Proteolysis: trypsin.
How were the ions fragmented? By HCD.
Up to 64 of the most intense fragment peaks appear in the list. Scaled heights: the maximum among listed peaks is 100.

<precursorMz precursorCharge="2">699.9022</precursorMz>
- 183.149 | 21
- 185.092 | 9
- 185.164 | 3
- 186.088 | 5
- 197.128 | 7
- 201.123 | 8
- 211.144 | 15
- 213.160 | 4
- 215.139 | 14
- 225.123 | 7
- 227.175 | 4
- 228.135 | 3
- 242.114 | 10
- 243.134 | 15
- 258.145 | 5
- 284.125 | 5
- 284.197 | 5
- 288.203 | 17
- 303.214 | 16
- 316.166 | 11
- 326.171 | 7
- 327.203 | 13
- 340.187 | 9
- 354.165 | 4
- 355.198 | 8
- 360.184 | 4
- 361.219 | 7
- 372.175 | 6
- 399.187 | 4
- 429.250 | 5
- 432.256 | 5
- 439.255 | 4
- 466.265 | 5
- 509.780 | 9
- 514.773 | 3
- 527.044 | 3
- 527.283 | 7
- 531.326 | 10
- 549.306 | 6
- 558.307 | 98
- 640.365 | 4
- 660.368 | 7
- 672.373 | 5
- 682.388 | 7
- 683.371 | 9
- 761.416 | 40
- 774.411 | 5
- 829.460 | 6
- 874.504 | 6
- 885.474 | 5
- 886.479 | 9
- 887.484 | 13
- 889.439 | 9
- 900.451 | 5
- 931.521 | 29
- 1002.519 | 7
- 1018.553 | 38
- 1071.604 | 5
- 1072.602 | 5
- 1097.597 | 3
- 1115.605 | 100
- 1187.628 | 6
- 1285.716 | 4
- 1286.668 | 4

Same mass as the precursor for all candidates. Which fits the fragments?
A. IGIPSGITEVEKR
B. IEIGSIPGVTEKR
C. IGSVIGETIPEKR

Selected: A, IGIPSGITEVEKR. Matched ions (b and y): 14 for A, 4 for B and 4 for C.

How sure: confident, 99%
Annotated peaks: {"183.149": "int(IP-CO)", "185.092": "int(PS)", "197.128": "int(IT-H2O)", "211.144": "int(IP)", "215.139": "int(IT)", "242.114": "int(PSG)", "258.145": "int(EK)", "284.197": "b(3)", "303.214": "y(2)", "355.198": "int(GIPS)", "432.256": "y(3)", "466.265": "y(8)²⁺", "509.780": "y(9)²⁺", "531.326": "y(4)", "549.306": "y(10)-H2O²⁺", "558.307": "y(10)²⁺", "660.368": "y(5)", "761.416": "y(6)", "874.504": "y(7)", "931.521": "y(8)", "1018.553": "y(9)", "1097.597": "y(10)-H2O", "1115.605": "y(10)", "1285.716": "y(12)"}